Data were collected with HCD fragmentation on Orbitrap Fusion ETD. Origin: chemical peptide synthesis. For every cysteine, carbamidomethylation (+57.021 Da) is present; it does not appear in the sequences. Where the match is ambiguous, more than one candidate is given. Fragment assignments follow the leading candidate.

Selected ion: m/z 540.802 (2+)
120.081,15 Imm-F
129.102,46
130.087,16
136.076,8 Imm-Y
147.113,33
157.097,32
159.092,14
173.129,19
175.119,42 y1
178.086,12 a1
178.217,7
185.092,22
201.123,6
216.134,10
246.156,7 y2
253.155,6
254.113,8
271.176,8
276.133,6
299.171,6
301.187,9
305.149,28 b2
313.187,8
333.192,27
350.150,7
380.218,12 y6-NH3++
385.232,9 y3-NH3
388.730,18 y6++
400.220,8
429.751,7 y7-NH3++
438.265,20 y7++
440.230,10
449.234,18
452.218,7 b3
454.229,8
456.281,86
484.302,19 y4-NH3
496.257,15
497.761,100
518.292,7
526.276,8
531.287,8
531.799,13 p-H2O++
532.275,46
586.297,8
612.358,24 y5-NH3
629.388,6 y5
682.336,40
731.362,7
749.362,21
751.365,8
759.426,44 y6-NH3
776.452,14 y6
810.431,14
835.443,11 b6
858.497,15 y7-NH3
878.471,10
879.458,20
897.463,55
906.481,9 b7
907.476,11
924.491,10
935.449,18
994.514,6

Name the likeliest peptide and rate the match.
[+42.0106]-YVFQVRAR
Reliability: 0.85